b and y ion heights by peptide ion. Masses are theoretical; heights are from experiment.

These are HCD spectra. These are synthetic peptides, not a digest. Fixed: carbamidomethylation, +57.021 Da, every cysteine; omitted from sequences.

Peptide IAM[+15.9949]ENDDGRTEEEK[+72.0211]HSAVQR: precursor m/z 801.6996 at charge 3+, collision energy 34
1385.6655: 6 (y11)
1155.5753: 17 (y9)
1145.5037: 28 (y19++)
1109.9851: 21 (y18++)
1036.4674: 63 (y17++)
1026.5327: 6 (y8)
971.9461: 45 (y16++)
914.9246: 16 (y15++)
897.4901: 9 (y7)
857.4112: 37 (y14++)
799.8977: 40 (y13++)
697.3740: 36 (y6)
578.2913: 6 (y9++)
560.3151: 43 (y5)
473.2831: 100 (y4)
449.2487: 12 (y7++)
349.1906: 16 (y6++)
332.1638: 12 (b3)
303.1775: 10 (y2)
185.1284: 23 (b2)
175.1190: 57 (y1)

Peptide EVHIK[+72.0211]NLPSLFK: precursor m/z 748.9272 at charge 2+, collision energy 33
1268.7361: 12 (y10)
1203.6732: 7 (b10)
1131.6772: 56 (y9)
1090.5891: 14 (b9)
1018.5931: 69 (y8)
906.5043: 58 (b7)
818.4771: 25 (y7)
793.4203: 31 (b6)
704.4341: 17 (y6)
684.4059: 9 (y11++)
679.3774: 20 (b5)
634.8717: 69 (y10++)
591.3501: 76 (y5)
502.2822: 3 (b8++)
494.2973: 7 (y4)
479.2613: 24 (b4)
453.7558: 8 (b7++)
407.2653: 10 (y3)
366.1772: 100 (b3)
294.1812: 63 (y2)
229.1183: 5 (b2)
147.1128: 41 (y1)

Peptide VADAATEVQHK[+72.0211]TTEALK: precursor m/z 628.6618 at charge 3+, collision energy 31
1355.7166: 1 (y11)
1226.6740: 4 (y10)
1127.6055: 7 (y9)
999.5469: 4 (y8)
892.9549: 26 (y16++)
862.4880: 7 (y7)
857.4363: 100 (y15++)
799.9229: 25 (y14++)
777.3757: 2 (b14++)
764.4043: 21 (y13++)
757.3727: 6 (b8)
728.8857: 19 (y12++)
678.3619: 4 (y11++)
662.3719: 4 (y6)
662.3306: 2 (b12++)
658.3043: 1 (b7)
613.8406: 2 (y10++)
561.3243: 2 (y5)
529.2617: 7 (b6)
500.2771: 9 (y8++)
460.2766: 1 (y4)
428.2140: 4 (b5)
357.1768: 6 (b4)
331.2340: 6 (y3)
286.1397: 88 (b3)
281.1658: 1 (y5++)
260.1969: 11 (y2)
171.1128: 61 (b2)
147.1128: 43 (y1)

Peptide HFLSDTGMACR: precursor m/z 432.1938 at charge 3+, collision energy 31
889.3873: 2 (b8)
810.3233: 1 (y7)
758.3468: 26 (b7)
701.3253: 6 (b6)
600.2776: 28 (b5)
594.2487: 38 (y5)
537.2272: 28 (y4)
485.2507: 10 (b4)
406.1867: 100 (y3)
398.2187: 12 (b3)
335.1496: 23 (y2)
285.1346: 30 (b2)
269.1172: 8 (y4++)
243.1290: 2 (b4++)
203.5970: 6 (y3++)
175.1190: 34 (y1)

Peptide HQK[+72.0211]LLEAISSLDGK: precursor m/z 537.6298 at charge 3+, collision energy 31
892.4887: 39 (b7)
821.4516: 35 (b6)
790.4305: 12 (y8)
737.4116: 5 (y13++)
719.3934: 22 (y7)
704.3776: 1 (b12++)
692.4090: 46 (b5)
606.3093: 92 (y6)
579.3250: 100 (b4)
519.2773: 38 (y5)
503.2900: 76 (b8++)
466.2408: 39 (b3)
460.2402: 4 (y9++)
432.2453: 30 (y4)
411.2294: 4 (b6++)
395.7189: 16 (y8++)
360.2003: 2 (y7++)
319.1612: 24 (y3)
266.1248: 26 (b2)
204.1343: 38 (y2)
147.1128: 39 (y1)

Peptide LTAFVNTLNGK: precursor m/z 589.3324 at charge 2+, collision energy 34
1064.5735: 30 (y10)
963.5258: 100 (y9)
892.4887: 75 (y8)
745.4203: 88 (y7)
646.3559: 96 (b6)
646.3519: 96 (y6)
532.3130: 37 (b5)
532.3090: 37 (y5)
446.7480: 4 (y8++)
433.2445: 6 (b4)
431.2613: 28 (y4)
318.1772: 56 (y3)
286.1761: 10 (b3)
215.1390: 51 (b2)
204.1343: 16 (y2)
147.1128: 32 (y1)

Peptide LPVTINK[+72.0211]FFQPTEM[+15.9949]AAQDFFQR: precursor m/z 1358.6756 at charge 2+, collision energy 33
1878.8479: 8 (y15)
1731.7795: 13 (y14)
1584.7111: 10 (y13)
1456.6526: 70 (y12)
982.4741: 21 (y8)
911.4370: 19 (y7)
840.3999: 17 (y6)
838.5033: 17 (b7)
712.3413: 23 (y5)
638.3872: 29 (b6)
597.3143: 100 (y4)
524.3442: 13 (b5)
450.2459: 18 (y3)
411.2602: 68 (b4)
310.2125: 21 (b3)
303.1775: 9 (y2)
211.1441: 42 (b2)
175.1190: 31 (y1)

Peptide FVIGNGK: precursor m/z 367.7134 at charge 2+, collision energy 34
587.3511: 19 (y6)
488.2827: 97 (y5)
375.1987: 100 (y4)
318.1772: 45 (y3)
247.1441: 19 (b2)
204.1343: 76 (y2)
147.1128: 35 (y1)

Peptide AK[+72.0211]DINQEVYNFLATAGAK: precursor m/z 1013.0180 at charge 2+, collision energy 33
1753.8755: 1 (y16)
1525.7645: 6 (y14)
1411.7216: 5 (y13)
1283.6631: 12 (y12)
1154.6205: 14 (y11)
1055.5520: 29 (y10)
970.4840: 2 (b8)
904.4467: 1 (b16++)
892.4887: 14 (y9)
871.4156: 3 (b7)
778.4457: 10 (y8)
742.3730: 5 (b6)
631.3774: 15 (y7)
614.3144: 4 (b5)
518.2933: 28 (y6)
500.2715: 8 (b4)
447.2562: 28 (y5)
387.1874: 100 (b3)
346.2085: 16 (y4)
275.1714: 17 (y3)
272.1605: 46 (b2)
218.1499: 4 (y2)
147.1128: 7 (y1)

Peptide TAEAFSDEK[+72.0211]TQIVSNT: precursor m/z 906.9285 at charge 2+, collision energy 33
1280.5641: 14 (b11)
1152.5055: 13 (b10)
1051.4579: 28 (b9)
856.4047: 12 (y15++)
851.3417: 13 (b8)
520.2402: 19 (b5)
420.2089: 16 (y4)
373.1718: 48 (b4)
321.1405: 27 (y3)
302.1347: 70 (b3)
234.1084: 43 (y2)
173.0921: 100 (b2)

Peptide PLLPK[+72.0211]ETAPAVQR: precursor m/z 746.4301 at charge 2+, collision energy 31
1281.7162: 7 (y11)
1168.6321: 91 (y10)
1071.5793: 8 (y9)
922.5244: 1 (b8)
871.4632: 21 (y8)
851.4873: 2 (b7)
750.4396: 3 (b6)
742.4206: 16 (y7)
659.3743: 1 (b12++)
641.3617: 27 (y11++)
621.3970: 1 (b5)
584.8196: 50 (y10++)
570.3358: 16 (y5)
536.2933: 7 (y9++)
510.2922: 8 (b9++)
426.2473: 1 (b7++)
421.2809: 1 (b4)
324.2282: 21 (b3)
303.1775: 4 (y2)
211.1441: 100 (b2)
175.1190: 23 (y1)